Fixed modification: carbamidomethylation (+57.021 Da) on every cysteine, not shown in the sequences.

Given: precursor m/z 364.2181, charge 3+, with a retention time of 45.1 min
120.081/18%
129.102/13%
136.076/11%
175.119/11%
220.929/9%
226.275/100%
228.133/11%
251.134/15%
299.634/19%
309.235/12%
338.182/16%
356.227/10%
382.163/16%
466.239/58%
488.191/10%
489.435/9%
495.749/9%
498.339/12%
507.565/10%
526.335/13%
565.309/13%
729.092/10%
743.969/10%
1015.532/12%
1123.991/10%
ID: KLNLGVGAYR 0.99
Mods: none | Calculated mass: 1089.6295 Da | Mass error: +2.7 ppm | Explained intensity: 36% | Bonds covered: 5 of 9 | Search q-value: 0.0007 | Residues whose order the peaks leave open: K1-N3, L4-G5, G7-A8
Ions assigned:
120.081/18% [none]
129.102/13% [none]
136.076/11% [immonium Y]
175.119/11% [y1+]
220.929/9% [none]
226.275/100% [none]
228.133/11% [int. VGA]
251.134/15% [none]
299.634/19% [none]
309.235/12% [none]
338.182/16% [y2+]
356.227/10% [b3+]
382.163/16% [none]
466.239/58% [y4+]
488.191/10% [none]
489.435/9% [none]
495.749/9% [none]
498.339/12% [a5+]
507.565/10% [none]
526.335/13% [b5+]
565.309/13% [y5+]
729.092/10% [none]
743.969/10% [none]
1015.532/12% [none]
1123.991/10% [none]

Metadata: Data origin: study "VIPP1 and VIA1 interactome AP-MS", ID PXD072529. Organisms in this study: Synechocystis sp. PCC 6803 and Chlamydomonas reinhardtii. Sample conditions: extract: co-immunoprecipitation eluate, in-gel trypsin digest. Enzyme used for proteolysis: trypsin. Acquired with HCD fragmentation.